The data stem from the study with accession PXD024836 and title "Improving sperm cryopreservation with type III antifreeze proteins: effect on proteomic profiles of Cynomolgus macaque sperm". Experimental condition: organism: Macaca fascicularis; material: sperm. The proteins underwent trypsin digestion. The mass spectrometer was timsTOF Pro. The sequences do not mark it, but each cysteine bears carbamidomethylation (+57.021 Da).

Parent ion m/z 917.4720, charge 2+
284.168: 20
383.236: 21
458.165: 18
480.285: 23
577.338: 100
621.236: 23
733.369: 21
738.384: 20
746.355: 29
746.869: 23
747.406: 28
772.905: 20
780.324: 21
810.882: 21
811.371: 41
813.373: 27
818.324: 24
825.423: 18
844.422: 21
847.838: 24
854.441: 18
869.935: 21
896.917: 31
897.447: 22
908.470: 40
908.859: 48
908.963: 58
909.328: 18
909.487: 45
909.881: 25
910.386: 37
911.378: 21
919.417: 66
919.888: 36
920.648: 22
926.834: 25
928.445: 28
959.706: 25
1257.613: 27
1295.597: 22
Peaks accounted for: 284.168 (y2); 383.236 (y3); 480.285 (y4); 577.338 (y5); 738.384 (b6); 844.422 (b14++); 908.470 (precursor-H2O++); 908.963 (precursor-NH3++); 1257.613 (b10)
Best match: QLNRPENYELPPVHK
Match confidence: leaning
Neutral mass: 1832.929 Da